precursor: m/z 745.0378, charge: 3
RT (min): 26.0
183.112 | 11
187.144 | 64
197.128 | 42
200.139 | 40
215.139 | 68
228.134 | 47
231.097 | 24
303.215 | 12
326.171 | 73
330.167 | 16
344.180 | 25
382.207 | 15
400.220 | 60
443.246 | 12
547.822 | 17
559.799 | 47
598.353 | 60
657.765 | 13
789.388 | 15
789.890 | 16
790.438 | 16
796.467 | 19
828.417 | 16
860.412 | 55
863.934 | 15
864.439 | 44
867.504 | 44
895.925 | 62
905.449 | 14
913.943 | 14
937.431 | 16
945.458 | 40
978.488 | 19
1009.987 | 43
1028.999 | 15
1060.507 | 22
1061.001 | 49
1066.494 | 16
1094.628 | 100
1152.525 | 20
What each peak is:
- y2, 303.215
- y6, 790.438
- y9, 1152.525
- y14++, 860.412
- y15++, 895.925
- y16++, 945.458
- y17++, 1009.987
- y18++, 1060.507
- b2, 215.139
- b3, 344.180
- b4, 443.246
- b2-H2O, 197.128
- b3-H2O, 326.171
- a2, 187.144
- internal-TE, 231.097
- internal-TEV, 330.167
- y18++ isotope, 1061.001
Suggested sequence: ITEVALM[+15.9949]GHLSC[+57.0215]DTKEERK, 90%
Mods: oxidation on M7 and carbamidomethylation on C12
Formula: C92H157N27O33S2
Theoretical neutral mass: 2232.0879 Da
Mass error: +1.7 ppm
Matched intensity: 49%
Bonds covered: 8 of 18
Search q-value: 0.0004
Source protein: Apolipoprotein B-100 (APOB, P04114)
Protein positions: 1101-1119
Organism: Homo sapiens
Order not shown by the fragments: L6-L10, S11-D13, T14-E17, R18-K19

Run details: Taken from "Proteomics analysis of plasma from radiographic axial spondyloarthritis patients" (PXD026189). The sample was prepared from Homo sapiens. Experimental condition: material: depleted plasma; treatment: adalimumab; clinical group: axial spondyloarthritis, non-responder. Protease for the digest: trypsin. Mass spectrometer used: Q Exactive HF.